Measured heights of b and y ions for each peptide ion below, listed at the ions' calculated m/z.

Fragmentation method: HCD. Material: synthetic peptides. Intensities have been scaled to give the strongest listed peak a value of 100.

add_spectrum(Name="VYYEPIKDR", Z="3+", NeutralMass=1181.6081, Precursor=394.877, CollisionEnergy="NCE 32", mz=np.array([175.119,263.139,290.146,314.692,379.214,418.241,460.745,531.325,542.277,628.378,757.420,920.484]), y=np.array([20,2,6,47,1,23,5,13,4,100,19,7]), annotation=["y1","b2","y2","y5++","y6++","y3","y7++","y4","y8++","y5","y6","y7"])

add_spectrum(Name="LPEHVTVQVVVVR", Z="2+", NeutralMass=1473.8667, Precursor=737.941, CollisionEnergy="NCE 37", mz=np.array([175.119,211.144,274.187,340.187,373.256,472.324,477.246,568.351,571.393,576.314,677.362,681.399,699.451,798.520,899.567,904.489,998.636,1135.695,1264.737,1361.790]), y=np.array([27,7,3,4,4,4,10,17,5,3,2,8,19,18,100,3,57,15,14,3]), annotation=["y1","b2","y2","b3","y3","y4","b4","y10++","y5","b5","b6","y12++","y6","y7","y8","b8","y9","y10","y11","y12"])

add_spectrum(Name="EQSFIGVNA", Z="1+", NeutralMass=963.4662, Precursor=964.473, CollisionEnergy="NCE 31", mz=np.array([204.098,258.108,303.166,345.140,360.188,473.272,492.209,605.293,662.314,761.383]), y=np.array([68,100,23,77,16,36,59,23,18,11]), annotation=["y2","b2","y3","b3","y4","y5","b4","b5","b6","b7"])

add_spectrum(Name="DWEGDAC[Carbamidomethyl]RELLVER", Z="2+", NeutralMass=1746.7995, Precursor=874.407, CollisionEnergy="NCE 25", mz=np.array([175.119,302.114,304.162,403.230,516.314,573.308,629.398,659.333,673.296,723.854,758.441,816.894,1119.416,1345.584,1444.653,1573.695]), y=np.array([11,2,1,2,2,37,4,18,2,2,2,100,2,2,3,7]), annotation=["y1","b2","y2","y3","y4","y9++","y5","y11++","b11++","y12++","y6","y13++","b9","b11","b12","b13"])